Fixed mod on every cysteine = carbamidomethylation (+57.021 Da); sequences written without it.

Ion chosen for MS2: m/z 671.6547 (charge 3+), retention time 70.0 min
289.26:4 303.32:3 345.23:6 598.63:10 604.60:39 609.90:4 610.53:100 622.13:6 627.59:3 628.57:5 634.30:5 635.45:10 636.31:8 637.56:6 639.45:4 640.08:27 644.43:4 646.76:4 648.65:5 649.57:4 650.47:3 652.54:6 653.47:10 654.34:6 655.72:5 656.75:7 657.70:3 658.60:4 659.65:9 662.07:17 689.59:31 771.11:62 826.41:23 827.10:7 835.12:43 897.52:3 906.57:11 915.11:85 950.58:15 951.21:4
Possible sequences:
#1 LACQYVANGFLENDDRK	firm, 99%
Chemical formula: C86H133N25O29S
Calculated mass: 2011.9422 Da
Precursor error: +0.0 ppm
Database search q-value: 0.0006
Protein match: Nucleoporin NUP170 (NUP170, P38181)
Protein positions: 1079-1095
Observed mass: 2011.942 Da
Assignments:
* 303.32 = y2
* 604.60 = y10++
* 640.08 = y11++
* 689.59 = y12++
* 771.11 = y13++
* 835.12 = y14++
* 915.11 = y15++
* 950.58 = y16++
* 345.23 = b3
* 610.53 = y15+++ or b11-H2O++

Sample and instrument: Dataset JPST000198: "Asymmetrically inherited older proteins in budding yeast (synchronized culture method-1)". The sample originates from Saccharomyces cerevisiae. Sample details: material: mother cells; treatment: alpha-factor synchronization; time: one cell cycle after G1 release; fraction: fraction 5. The protease used was trypsin. Data acquired on LTQ Orbitrap. Fragment m/z values are accurate only to about 0.5.